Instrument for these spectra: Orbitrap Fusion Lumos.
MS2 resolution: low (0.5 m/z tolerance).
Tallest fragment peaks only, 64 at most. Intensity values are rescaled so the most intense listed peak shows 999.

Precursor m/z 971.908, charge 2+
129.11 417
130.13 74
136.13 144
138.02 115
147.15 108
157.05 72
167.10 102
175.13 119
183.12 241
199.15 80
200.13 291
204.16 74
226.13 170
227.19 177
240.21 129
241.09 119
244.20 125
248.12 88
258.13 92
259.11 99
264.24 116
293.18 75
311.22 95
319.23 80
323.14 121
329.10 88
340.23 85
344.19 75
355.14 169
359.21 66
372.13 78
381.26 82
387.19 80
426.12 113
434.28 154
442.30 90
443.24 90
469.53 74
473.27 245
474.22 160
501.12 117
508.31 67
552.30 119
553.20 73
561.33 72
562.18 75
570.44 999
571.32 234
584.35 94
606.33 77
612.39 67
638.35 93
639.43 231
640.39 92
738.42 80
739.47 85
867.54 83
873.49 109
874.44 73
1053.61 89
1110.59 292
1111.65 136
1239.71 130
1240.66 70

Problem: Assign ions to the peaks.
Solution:
147.15	y1 +K
248.12	y2 +T
473.27	y4 +PQ
570.44	y5 +P
200.13	b2 +AQ
329.10	b3 +E
606.33	b5 +NY
129.11	y1-H2O
359.21	y3-NH3
552.30	y5-H2O
639.43	y6-H3PO4
738.42	y7-H3PO4
867.54	y8-H3PO4
434.28	y8-H3PO4²⁺
1053.61	y10-H3PO4
1110.59	y11-H3PO4
1239.71	y12-H3PO4
183.12	b2-NH3
311.22	b3-H2O
426.12	b4-NH3
136.13	imm(Y)
571.32	y5+i
640.39	y6-H3PO4+i
1111.65	y11-H3PO4+i
1240.66	y12-H3PO4+i

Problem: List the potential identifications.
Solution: AQENYEGGEEVS[+79.9663]PPQTK, 99%

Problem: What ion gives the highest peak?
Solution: Peak at m/z 570.44, assigned y5: the last 5 residues (PPQTK), charge 1+.